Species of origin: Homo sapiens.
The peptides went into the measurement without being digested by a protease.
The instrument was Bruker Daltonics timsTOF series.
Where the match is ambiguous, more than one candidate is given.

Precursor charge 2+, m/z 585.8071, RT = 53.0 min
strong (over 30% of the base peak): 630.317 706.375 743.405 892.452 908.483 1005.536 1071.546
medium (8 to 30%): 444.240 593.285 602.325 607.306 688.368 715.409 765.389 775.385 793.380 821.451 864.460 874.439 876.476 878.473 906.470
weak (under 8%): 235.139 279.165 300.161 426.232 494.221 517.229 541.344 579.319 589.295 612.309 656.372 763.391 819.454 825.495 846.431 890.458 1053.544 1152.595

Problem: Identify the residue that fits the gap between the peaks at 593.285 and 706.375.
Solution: The peaks are 113.090 apart, matching leucine or isoleucine (L/I) with residue mass 113.084.

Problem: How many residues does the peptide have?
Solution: Its length is 9 residues.

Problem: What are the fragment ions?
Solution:
int(SDKL): 444.240
int(YSDK): 494.221
int(KLWI): 541.344
b5: 593.285
b6-H2O: 688.368
b6: 706.375
y6: 821.451
a7: 864.460
b7-H2O: 874.439
b7: 892.452
y7: 908.483
b8: 1005.536
y8-H2O: 1053.544
y8: 1071.546

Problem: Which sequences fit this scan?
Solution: VYSDKLWIF
Estimated probability: 99%

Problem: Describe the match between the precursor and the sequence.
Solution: Against the calculated m/z of 585.8133, the error is -10.6 ppm.